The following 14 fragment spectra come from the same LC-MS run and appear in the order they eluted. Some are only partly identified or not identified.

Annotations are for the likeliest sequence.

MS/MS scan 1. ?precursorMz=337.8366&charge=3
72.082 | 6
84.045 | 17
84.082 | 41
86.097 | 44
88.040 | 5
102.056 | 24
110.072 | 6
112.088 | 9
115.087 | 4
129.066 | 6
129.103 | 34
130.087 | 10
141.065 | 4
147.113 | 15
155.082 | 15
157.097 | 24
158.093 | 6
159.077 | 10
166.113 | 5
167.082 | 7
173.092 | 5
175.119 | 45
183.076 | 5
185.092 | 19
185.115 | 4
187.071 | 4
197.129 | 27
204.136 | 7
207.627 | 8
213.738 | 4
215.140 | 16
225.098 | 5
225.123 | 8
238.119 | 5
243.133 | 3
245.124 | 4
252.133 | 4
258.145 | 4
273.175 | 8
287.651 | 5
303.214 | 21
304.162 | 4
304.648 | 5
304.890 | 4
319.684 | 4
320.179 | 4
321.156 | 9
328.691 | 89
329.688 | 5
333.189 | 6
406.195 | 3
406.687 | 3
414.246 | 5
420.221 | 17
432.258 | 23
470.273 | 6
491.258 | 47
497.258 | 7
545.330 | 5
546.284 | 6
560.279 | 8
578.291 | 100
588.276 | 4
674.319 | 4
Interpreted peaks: 84.045 [E-H2O immonium], 86.097 [L/I immonium], 102.056 [E immonium], 110.072 [H immonium], 112.088 [R-NH3 immonium], 158.093 [y1-NH3], 175.119 [y1], 304.162 [y2], 406.195 [y6(2+)], 674.319 [y5]
Suggested sequence: ISHQQNER
Confidence: low

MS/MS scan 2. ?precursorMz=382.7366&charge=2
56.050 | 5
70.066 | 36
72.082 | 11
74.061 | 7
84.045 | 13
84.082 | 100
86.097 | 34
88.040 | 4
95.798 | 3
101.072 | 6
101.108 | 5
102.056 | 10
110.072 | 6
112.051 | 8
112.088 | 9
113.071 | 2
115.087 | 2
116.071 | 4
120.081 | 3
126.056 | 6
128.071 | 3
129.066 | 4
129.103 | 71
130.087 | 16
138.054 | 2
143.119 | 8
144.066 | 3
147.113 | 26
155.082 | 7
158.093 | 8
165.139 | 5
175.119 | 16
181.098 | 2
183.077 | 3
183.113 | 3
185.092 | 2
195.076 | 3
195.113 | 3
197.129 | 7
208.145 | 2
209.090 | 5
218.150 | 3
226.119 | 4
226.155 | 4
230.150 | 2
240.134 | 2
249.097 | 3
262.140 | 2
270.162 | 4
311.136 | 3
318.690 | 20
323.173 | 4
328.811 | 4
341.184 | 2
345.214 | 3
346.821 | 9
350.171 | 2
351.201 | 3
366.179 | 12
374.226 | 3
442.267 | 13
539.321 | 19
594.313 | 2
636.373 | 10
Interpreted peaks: 70.066 [P immonium], 74.061 [T immonium], 84.082 [K-NH3 immonium], 101.108 [a1], 129.103 [y1-H2O], 130.087 [y1-NH3], 147.113 [y1], 208.145 [b2-H2O], 226.155 [b2], 230.150 [y2-H2O], 270.162 [y5(2+)], 318.690 [y6(2+)], 345.214 [y3], 374.226 [precursor-NH3(2+)], 442.267 [y4], 539.321 [y5], 636.373 [y6]
Suggested sequence: KPPPPTK
Confidence: very high
Modified residues: none
Chemical formula: C36H61N9O9
Organism: Homo sapiens
Stretches of unproven order: P5-T6

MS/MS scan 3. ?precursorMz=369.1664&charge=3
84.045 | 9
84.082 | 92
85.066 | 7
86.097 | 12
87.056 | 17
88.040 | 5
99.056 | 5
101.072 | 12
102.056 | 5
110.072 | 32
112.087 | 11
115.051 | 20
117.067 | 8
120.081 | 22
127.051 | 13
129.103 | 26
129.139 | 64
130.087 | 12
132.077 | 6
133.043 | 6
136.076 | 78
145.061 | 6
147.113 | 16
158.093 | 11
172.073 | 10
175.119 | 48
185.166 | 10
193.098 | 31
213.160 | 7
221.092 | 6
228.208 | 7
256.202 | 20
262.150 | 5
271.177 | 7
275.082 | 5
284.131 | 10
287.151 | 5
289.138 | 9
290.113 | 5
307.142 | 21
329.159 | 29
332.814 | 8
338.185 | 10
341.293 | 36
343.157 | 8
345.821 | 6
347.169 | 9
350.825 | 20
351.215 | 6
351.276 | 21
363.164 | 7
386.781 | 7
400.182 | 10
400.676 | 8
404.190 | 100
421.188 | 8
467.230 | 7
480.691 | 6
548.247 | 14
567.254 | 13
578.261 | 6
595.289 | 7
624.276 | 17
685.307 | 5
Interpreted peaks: 84.045 [E-H2O immonium], 84.082 [K-NH3 immonium], 87.056 [N immonium], 88.040 [D immonium], 102.056 [E immonium], 110.072 [H immonium], 112.087 [R-NH3 immonium], 120.081 [F immonium], 129.103 [y1-H2O], 130.087 [y1-NH3], 133.043 [C(cam) immonium], 147.113 [y1], 287.151 [b2-NH3], 307.142 [y2], 343.157 [b5(2+)], 363.164 [precursor-H2O(3+)], 400.182 [b6(2+)], 421.188 [y3], 548.247 [b4], 685.307 [b5]
Suggested sequence: FREDHNC(+57.02)K
Confidence: very high
Modified residues: carbamidomethylation on C7
Chemical formula: C45H68N16O15S
Organism: Homo sapiens
Stretches of unproven order: F1-D4

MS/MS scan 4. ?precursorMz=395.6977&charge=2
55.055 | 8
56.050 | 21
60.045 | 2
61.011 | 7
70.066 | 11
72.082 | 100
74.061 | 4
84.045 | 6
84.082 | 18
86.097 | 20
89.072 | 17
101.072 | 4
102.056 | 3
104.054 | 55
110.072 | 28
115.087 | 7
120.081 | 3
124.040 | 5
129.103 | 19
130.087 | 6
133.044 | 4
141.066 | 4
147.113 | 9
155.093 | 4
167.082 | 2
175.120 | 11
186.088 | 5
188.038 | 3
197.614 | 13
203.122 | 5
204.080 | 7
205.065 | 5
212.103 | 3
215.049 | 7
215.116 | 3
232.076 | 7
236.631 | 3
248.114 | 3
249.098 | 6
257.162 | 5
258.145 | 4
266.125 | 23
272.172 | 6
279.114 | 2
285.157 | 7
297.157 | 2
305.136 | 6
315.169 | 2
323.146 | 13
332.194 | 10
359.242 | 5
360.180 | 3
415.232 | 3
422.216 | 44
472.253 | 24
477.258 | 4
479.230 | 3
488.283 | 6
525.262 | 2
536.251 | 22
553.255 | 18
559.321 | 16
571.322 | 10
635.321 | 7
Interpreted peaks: 84.045 [E-H2O immonium], 86.097 [L/I immonium], 102.056 [E immonium], 133.044 [C(cam) immonium], 175.120 [y1], 204.080 [a2], 232.076 [b2], 359.242 [y3], 360.180 [y6(2+)], 488.283 [y4], 559.321 [y5]
Suggested sequence: AC(+57.02)AEALR
Confidence: high
Modified residues: carbamidomethylation on C2
Chemical formula: C31H55N11O11S
Organism: Homo sapiens
Stretches of unproven order: A5-L6

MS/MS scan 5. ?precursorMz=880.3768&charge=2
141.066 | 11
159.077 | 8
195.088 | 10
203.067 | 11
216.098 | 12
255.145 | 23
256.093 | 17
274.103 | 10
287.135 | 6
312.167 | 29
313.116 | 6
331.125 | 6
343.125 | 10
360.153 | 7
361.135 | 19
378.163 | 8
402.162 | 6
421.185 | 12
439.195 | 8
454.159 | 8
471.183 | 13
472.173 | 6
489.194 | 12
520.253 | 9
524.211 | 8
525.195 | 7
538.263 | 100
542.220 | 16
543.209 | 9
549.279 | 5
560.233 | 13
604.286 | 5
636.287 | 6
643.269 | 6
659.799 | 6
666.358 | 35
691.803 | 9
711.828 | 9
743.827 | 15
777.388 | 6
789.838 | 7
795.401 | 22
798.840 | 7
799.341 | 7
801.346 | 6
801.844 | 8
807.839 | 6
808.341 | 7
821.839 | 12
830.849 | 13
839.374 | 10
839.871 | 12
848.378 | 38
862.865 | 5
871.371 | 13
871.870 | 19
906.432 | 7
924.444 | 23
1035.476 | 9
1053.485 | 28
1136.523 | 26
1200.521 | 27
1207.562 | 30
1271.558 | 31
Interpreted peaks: 141.066 [b2-H2O], 159.077 [b2], 195.088 [internal-GH], 203.067 [internal-DS], 216.098 [internal-SQ], 255.145 [y2], 256.093 [b3-H2O], 274.103 [b3], 287.135 [internal-SQA], 312.167 [y3], 313.116 [internal-DSQ-H2O], 331.125 [internal-DSQ], 343.125 [b4-H2O], 361.135 [b4], 402.162 [internal-DSQA], 421.185 [internal-PEGH], 471.183 [b5-H2O], 472.173 [b5-NH3], 489.194 [b5], 520.253 [y5-H2O], 538.263 [y5], 542.220 [b6-H2O], 543.209 [b6-NH3], 560.233 [b6], 604.286 [y11-CH4SO(2+)], 636.287 [y11(2+)], 643.269 [b7-CH4SO], 666.358 [y6], 691.803 [y12-NH3(2+)], 711.828 [y13-CH4SO(2+)], 743.827 [y13(2+)], 777.388 [y7-H2O], 795.401 [y7], 801.346 [y14(2+)], 801.844 [y14(2+)+i], 821.839 [b15(2+)], 848.378 [precursor-CH4SO(2+)], 871.371 [precursor-H2O(2+)], 871.870 [precursor-NH3(2+)], 906.432 [y8-H2O], 924.444 [y8], 1035.476 [y9-H2O], 1053.485 [y9], 1136.523 [y10-CH4SO], 1200.521 [y10], 1207.562 [y11-CH4SO], 1271.558 [y11]
Suggested sequence: GTDSQAM(+15.99)EEEKPEGHV
Confidence: very high
Modified residues: oxidation on M7
Chemical formula: C70H110N20O31S
Organism: Homo sapiens
Stretches of unproven order: G1-T2, P12-E13

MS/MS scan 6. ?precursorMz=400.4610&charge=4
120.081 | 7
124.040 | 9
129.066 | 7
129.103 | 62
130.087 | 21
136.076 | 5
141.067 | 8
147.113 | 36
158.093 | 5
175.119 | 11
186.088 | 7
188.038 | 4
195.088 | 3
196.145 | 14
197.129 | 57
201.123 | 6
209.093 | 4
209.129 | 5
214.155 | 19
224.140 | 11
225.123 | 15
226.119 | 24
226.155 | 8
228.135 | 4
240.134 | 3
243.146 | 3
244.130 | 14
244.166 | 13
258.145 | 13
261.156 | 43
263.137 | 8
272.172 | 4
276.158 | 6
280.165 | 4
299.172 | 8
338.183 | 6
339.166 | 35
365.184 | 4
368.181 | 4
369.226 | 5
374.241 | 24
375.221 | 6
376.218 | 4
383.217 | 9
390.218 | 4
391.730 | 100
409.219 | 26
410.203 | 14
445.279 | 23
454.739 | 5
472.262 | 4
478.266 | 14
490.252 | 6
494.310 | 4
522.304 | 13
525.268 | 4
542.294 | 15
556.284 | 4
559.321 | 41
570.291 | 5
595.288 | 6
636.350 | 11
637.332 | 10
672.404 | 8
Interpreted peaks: 129.103 [y1-H2O], 130.087 [y1-NH3], 147.113 [y1], 209.129 [b2-NH3], 226.155 [b2], 258.145 [y2-H2O], 276.158 [y2], 375.221 [y3], 390.218 [b7(2+)], 454.739 [b8(2+)], 472.262 [b4], 490.252 [b9(2+)], 525.268 [b10-NH3(2+)]
Suggested sequence: KPM(+15.99)VLGHEASGTVEK
Confidence: high
Modified residues: oxidation on M3
Chemical formula: C68H115N19O23S
Organism: Homo sapiens
Stretches of unproven order: K1-P2, M3-V4, L5-H7, S10-T12

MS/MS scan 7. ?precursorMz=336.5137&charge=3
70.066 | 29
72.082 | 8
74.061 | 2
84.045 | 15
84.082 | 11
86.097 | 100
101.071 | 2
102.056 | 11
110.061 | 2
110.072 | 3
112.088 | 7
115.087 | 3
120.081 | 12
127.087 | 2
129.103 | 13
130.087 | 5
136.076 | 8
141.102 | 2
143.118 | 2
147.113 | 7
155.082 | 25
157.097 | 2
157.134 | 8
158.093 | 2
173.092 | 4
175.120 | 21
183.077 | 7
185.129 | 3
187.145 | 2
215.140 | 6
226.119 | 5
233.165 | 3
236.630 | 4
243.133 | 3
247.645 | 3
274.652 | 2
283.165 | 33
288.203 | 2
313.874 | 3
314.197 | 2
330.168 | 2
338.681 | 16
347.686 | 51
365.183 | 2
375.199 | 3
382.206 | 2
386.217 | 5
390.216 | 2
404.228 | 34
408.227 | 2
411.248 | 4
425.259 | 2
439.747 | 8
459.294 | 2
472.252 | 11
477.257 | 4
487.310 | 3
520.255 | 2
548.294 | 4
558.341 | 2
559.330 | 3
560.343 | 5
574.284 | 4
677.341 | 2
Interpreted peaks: 84.045 [E-H2O immonium], 86.097 [L/I immonium], 102.056 [a1], 112.088 [R-NH3 immonium], 136.076 [Y immonium], 157.134 [internal-AL-CO], 158.093 [y1-NH3], 173.092 [a2], 175.120 [y1], 183.077 [b2-H2O], 185.129 [internal-AL], 215.140 [internal-LE-CO], 243.133 [internal-LE], 247.645 [y3(2+)], 274.652 [y4-NH3(2+)], 283.165 [y4(2+)], 314.197 [y2-NH3], 338.681 [y5-H2O(2+)], 347.686 [y5(2+)], 404.228 [y6(2+)], 439.747 [y7(2+)], 477.257 [y3-NH3], 520.255 [internal-EAYR], 548.294 [y4-NH3], 677.341 [y5-NH3]
Suggested sequence: EALEAYRR
Confidence: very high
Modified residues: none
Chemical formula: C43H70N14O14
Organism: Homo sapiens
Stretches of unproven order: Y6-R7

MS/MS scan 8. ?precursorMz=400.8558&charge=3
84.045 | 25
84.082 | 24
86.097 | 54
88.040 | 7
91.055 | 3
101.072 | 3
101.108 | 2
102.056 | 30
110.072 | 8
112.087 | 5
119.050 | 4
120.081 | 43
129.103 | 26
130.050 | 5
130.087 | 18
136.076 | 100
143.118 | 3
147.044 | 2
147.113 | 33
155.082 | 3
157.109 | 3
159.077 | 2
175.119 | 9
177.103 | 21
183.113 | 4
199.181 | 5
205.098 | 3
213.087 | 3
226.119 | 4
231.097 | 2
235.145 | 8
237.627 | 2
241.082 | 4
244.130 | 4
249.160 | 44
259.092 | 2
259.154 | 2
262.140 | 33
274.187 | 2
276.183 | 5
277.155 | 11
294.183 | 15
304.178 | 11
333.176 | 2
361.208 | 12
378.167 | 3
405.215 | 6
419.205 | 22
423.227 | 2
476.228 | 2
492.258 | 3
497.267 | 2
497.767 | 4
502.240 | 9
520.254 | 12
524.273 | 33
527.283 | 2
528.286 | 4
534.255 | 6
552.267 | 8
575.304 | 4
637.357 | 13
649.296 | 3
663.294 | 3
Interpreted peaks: 84.045 [E-H2O immonium], 84.082 [K-NH3 immonium], 88.040 [D immonium], 101.108 [K immonium], 102.056 [E immonium], 112.087 [R-NH3 immonium], 120.081 [F immonium], 129.103 [y1-H2O], 130.087 [y1-NH3], 147.113 [y1], 276.183 [a2], 277.155 [y2-NH3], 294.183 [y2], 304.178 [b2], 405.215 [y3-H2O], 419.205 [b3], 423.227 [y3], 492.258 [a4], 502.240 [b4-H2O], 520.254 [b4], 534.255 [y4-H2O], 552.267 [y4], 649.296 [b5]
Suggested sequence: RFDTEEEFK
Confidence: very high
Modified residues: none
Chemical formula: C53H77N13O19
Organism: Homo sapiens
Stretches of unproven order: R1-F2

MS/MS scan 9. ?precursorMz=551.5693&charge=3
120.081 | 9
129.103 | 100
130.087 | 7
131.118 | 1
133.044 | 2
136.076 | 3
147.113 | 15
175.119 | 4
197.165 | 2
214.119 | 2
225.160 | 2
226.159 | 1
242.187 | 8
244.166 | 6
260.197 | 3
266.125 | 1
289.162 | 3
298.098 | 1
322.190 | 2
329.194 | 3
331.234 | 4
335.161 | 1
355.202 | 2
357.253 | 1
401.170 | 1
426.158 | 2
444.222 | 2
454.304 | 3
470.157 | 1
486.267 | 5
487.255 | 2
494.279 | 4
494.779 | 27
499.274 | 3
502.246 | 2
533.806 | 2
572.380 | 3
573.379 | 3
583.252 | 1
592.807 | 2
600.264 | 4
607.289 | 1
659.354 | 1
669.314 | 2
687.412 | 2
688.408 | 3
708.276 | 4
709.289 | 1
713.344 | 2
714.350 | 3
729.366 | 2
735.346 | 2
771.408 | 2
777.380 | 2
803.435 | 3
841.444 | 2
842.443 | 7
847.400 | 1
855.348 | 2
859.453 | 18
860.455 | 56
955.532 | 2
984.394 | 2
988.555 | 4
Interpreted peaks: 120.081 [F immonium], 129.103 [y1-H2O], 130.087 [y1-NH3], 133.044 [a1], 147.113 [y1], 244.166 [y2], 335.161 [y5(2+)], 355.202 [y3-NH3], 669.314 [y5], 708.276 [b5], 855.348 [b6], 984.394 [b7]
Suggested sequence: C(+57.02)DRFEFEC(+57.02)HQPK
Confidence: high
Modified residues: carbamidomethylation on C1 and carbamidomethylation on C8
Chemical formula: C70H101N21O22S2
Organism: Homo sapiens
Stretches of unproven order: C1-E5, C8-Q10
Further peaks fit a co-eluting peptide: LKGDDLQAIK (2+), giving 242.187 [b2], 260.197 [y2], 331.234 [y3], 572.380 [y5], 841.444 [b8], 859.453 [y8]

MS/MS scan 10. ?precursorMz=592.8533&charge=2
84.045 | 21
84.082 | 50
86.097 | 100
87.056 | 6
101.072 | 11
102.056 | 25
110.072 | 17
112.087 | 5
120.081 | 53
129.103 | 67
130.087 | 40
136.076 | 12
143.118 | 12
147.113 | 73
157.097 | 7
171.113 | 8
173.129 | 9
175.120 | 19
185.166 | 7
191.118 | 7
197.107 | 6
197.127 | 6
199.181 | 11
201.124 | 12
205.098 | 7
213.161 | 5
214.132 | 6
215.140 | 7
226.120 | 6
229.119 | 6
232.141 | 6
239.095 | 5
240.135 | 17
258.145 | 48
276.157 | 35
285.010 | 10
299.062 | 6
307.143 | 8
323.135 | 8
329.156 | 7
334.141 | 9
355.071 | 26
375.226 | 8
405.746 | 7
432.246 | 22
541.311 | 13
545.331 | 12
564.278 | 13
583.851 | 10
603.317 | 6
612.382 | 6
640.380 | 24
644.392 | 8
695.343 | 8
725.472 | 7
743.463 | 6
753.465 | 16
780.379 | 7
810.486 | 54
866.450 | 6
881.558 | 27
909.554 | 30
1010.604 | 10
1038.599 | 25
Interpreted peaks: 84.045 [E-H2O immonium], 84.082 [K-NH3 immonium], 86.097 [L/I immonium], 102.056 [E immonium], 112.087 [R-NH3 immonium], 129.103 [y1-H2O], 130.087 [y1-NH3], 143.118 [internal-LG-CO], 147.113 [y1], 157.097 [internal-GV], 171.113 [internal-LG], 185.166 [internal-IV-CO], 197.107 [b2-NH3], 201.124 [internal-DI-CO], 213.161 [internal-IV], 214.132 [b2], 229.119 [internal-DI], 258.145 [y2-H2O], 276.157 [y2], 329.156 [b3], 375.226 [y3], 405.746 [b8(2+)], 432.246 [y4], 541.311 [b5], 545.331 [y5], 583.851 [precursor-H2O(2+)], 612.382 [a6], 640.380 [b6], 725.472 [a7], 743.463 [y7], 753.465 [b7], 810.486 [b8], 881.558 [a9], 909.554 [b9], 1010.604 [a10], 1038.599 [b10]
Suggested sequence: GRDIVVLGVEK
Confidence: very high
Modified residues: none
Chemical formula: C52H93N15O16
Organism: Homo sapiens
Stretches of unproven order: G1-R2

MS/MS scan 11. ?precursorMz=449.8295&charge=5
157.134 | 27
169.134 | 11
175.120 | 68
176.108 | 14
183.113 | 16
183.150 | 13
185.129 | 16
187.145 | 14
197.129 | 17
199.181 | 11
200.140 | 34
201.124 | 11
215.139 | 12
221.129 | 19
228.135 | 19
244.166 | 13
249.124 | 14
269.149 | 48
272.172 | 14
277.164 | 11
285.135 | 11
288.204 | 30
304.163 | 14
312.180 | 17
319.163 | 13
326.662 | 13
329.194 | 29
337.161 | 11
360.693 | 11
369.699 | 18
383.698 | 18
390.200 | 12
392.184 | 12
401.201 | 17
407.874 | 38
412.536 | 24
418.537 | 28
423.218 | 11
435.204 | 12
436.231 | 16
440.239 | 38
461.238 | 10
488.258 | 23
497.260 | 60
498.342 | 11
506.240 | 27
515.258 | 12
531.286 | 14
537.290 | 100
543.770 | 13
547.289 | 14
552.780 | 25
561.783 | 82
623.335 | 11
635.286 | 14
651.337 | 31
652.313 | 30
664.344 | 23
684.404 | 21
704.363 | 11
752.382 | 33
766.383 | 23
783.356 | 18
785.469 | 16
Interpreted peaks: 175.120 [y1], 200.140 [internal-LN-CO], 215.139 [a2], 228.135 [internal-LN], 269.149 [y4(2+)], 312.180 [y2], 326.662 [y5(2+)], 383.698 [b6(2+)], 392.184 [y6(2+)], 423.218 [y3-NH3], 440.239 [y3], 488.258 [b12(3+)], 497.260 [b8(2+)], 537.290 [y4], 552.780 [b9-H2O(2+)], 561.783 [b9(2+)], 635.286 [y5-NH3], 652.313 [y5], 766.383 [b6], 783.356 [y6]
Suggested sequence: ELRETHLNELNIMDPQHR
Confidence: very high
Modified residues: none
Chemical formula: C94H153N31O31S
Organism: Homo sapiens
Stretches of unproven order: E1-H6, L7-N8, L10-I12

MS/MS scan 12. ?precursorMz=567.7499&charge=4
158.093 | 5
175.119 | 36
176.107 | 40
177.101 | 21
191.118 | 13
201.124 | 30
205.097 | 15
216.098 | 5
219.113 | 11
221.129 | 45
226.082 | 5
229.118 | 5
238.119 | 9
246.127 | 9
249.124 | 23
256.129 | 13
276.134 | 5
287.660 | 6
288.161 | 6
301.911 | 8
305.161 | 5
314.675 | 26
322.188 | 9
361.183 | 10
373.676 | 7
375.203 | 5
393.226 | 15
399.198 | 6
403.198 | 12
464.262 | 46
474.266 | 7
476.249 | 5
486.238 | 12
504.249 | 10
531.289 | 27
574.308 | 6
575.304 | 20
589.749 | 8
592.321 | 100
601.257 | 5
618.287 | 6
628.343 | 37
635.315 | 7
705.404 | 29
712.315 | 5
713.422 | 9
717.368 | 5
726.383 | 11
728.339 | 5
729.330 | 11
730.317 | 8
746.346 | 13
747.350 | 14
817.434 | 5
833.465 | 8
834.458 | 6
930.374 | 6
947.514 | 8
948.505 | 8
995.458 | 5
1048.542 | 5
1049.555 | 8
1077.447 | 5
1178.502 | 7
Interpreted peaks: none
Suggested sequence: unassigned
Several fragments fit a peptide of similar m/z: FTPGTFTNQIQAAFR (3+), giving 175.119 [y1], 249.124 [b2], 322.188 [y2], 393.226 [y3], 403.198 [b4], 464.262 [y4], 504.249 [b5], 592.321 [y5], 705.404 [y6], 833.465 [y7]

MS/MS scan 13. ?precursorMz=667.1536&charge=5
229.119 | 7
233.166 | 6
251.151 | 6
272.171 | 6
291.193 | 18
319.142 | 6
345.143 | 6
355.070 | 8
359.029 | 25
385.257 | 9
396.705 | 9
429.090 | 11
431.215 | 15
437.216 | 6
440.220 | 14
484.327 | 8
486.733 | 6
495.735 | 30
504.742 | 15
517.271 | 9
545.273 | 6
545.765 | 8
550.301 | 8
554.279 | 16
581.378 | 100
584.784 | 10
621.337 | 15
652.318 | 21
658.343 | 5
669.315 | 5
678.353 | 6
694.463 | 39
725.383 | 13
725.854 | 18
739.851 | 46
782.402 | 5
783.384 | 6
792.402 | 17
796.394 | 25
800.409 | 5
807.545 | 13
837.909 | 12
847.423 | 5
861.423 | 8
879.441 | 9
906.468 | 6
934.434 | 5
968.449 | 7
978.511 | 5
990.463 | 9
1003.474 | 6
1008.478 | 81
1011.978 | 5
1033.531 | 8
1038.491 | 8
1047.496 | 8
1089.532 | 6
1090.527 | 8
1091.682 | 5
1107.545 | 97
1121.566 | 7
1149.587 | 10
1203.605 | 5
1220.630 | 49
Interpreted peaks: 272.171 [y2], 291.193 [y5(2+)], 319.142 [internal-FGN], 345.143 [internal-TQD], 385.257 [y3], 484.327 [y4], 581.378 [y5], 584.784 [b12(2+)], 694.463 [y6], 739.851 [b14(2+)], 782.402 [b8-H2O], 783.384 [b8-NH3], 796.394 [b15(2+)], 800.409 [b8], 807.545 [y7], 837.909 [b16-H2O(2+)], 968.449 [b18(2+)], 1003.474 [b19-NH3(2+)], 1011.978 [b19(2+)], 1038.491 [b20-H2O(2+)], 1047.496 [b20(2+)], 1091.682 [y10]
Suggested sequence: AALQHAHAHSSGYFITQDSAFGNLILPVLPR
Confidence: high
Modified residues: none
Chemical formula: C152H231N43O42
Organism: Homo sapiens
Stretches of unproven order: A1-A8, H9-G12, Y13-F14, T16-D18, G22-L24, P30-R31

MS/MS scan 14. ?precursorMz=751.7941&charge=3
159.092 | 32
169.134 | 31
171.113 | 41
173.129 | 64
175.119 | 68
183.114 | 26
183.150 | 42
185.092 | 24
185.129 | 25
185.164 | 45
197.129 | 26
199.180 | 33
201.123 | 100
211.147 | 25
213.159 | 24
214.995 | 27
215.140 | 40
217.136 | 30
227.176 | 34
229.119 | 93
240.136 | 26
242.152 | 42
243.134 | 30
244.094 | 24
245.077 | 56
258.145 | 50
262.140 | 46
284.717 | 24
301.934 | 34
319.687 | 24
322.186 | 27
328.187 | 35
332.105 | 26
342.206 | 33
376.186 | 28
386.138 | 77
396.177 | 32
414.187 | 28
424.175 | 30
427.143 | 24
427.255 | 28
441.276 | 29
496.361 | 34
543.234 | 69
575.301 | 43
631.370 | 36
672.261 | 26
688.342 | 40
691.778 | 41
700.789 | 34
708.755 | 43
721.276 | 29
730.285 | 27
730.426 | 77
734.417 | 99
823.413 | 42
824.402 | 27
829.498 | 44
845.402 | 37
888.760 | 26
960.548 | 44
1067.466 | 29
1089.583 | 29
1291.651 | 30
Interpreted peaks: none
Suggested sequence: unassigned

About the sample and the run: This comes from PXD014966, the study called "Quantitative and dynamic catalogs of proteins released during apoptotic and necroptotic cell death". The sample comes from Homo sapiens. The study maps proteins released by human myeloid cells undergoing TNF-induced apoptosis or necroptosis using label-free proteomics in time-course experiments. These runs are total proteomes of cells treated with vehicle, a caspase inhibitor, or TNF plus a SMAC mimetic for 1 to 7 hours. Urea denaturation and sonication, DTT reduction, iodoacetamide alkylation, LysC/trypsin overnight digestion, C18 StageTip cleanup; label-free LC-MS/MS on Orbitrap instruments. Recorded for this sample: treatment: vehicle (DMSO); time: 7 h; method: label-free. The peptides come from proteins digested with trypsin. For these spectra the fragmentation method was HCD.